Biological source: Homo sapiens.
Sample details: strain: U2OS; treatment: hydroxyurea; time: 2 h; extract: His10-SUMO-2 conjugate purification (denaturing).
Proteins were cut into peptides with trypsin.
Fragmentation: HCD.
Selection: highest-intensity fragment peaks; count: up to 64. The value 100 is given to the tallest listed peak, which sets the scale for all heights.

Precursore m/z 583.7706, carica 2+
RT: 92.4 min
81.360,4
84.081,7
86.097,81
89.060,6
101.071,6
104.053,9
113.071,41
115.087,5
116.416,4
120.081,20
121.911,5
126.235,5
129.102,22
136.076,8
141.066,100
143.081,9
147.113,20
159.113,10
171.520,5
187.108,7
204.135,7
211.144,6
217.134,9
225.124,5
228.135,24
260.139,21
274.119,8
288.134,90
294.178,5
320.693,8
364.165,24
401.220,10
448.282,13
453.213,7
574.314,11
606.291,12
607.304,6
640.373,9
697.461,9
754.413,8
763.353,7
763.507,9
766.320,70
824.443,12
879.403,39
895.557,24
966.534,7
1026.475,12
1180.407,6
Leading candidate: (carb)-PFIC(cam)NKC(cam)GK
Match confidence: 90%
Lower-ranked matches: nothing close
Mods: carbamylation on the N-terminus, carbamidomethylation on C4 and carbamidomethylation on C7; Chemical formula: C49H79N15O14S2; Theoretical neutral mass: 1165.5372 Da; Precursor error: -9.1 ppm; Share of listed intensity explained: 69%; Source protein: Zinc finger protein 615 (ZNF615, Q8N8J6); Position in protein: 371-379; Species: Homo sapiens; Measured neutral mass: 1165.527 Da; Residues whose order the peaks leave open: N5-K6
Assignments: Imm-K-NH3 at 84.081; Imm-L/I at 86.097; a1 at 113.071; Imm-F at 120.081; y1-H2O at 129.102; b1 at 141.066; y1 at 147.113; y2-NH3 at 187.108; y2 at 204.135; a2 at 260.139; internal-IC(cam) at 274.119; b2 at 288.134; y3 at 364.165; b3 at 401.220; y5 at 606.291; y6 at 766.320; y7 at 879.403; y8 at 1026.475